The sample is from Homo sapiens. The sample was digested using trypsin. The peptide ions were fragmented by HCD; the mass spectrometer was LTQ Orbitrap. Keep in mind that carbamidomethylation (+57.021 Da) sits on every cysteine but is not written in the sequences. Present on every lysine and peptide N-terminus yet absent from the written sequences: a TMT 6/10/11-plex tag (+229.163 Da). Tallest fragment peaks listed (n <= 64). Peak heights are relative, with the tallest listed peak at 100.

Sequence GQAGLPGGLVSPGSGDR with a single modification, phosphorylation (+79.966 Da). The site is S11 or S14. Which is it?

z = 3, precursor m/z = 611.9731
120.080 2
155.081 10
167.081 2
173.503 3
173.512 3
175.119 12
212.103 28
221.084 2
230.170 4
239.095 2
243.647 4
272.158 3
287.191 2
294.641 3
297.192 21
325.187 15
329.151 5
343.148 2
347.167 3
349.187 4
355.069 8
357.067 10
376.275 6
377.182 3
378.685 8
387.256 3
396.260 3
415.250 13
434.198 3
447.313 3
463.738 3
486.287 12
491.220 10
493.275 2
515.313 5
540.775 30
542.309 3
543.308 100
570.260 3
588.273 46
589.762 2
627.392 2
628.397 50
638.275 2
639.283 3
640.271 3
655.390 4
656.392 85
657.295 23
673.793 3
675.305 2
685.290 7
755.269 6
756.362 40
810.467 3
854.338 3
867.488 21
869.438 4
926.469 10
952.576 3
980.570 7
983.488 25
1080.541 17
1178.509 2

With the modification on S11 there is a fit to y4 at 434.198, y5 at 491.220 and y6 at 588.273; with it on S14 there is not. Assigned site S11: GQAGLPGGLVS[+79.9663]PGSGDR.

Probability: 99%
Interpreted peaks: y1 +R 175.119 | y3 +GD 347.167 | y4 +S 434.198 | y5 +G 491.220 | y6 +P 588.273 | y6++ 294.641 | y7 +S[+79.9663] 755.269 | y8 +V 854.338 | y12 1178.509 | y12++ 589.762 | b1 +G 287.191 | b2 +Q 415.250 | b3 +A 486.287 | b4 +G 543.308 | b5 +L 656.392 | b7 +PG 810.467 | b8 +G 867.488 | b9 +L 980.570 | y6-H2O 570.260 | y7-H3PO4 657.295 | y8-H3PO4 756.362 | y8-H3PO4++ 378.685 | y10-H3PO4 926.469 | y10-H3PO4++ 463.738 | y11-H3PO4 983.488 | y12-H3PO4 1080.541 | y12-H3PO4++ 540.775 | a2 387.256 | a4 515.313 | a5 628.397 | a9 952.576 | int(PG) 155.081 | int(PGG) 212.103 | int(GLPG) 325.187 | tag ion 230.170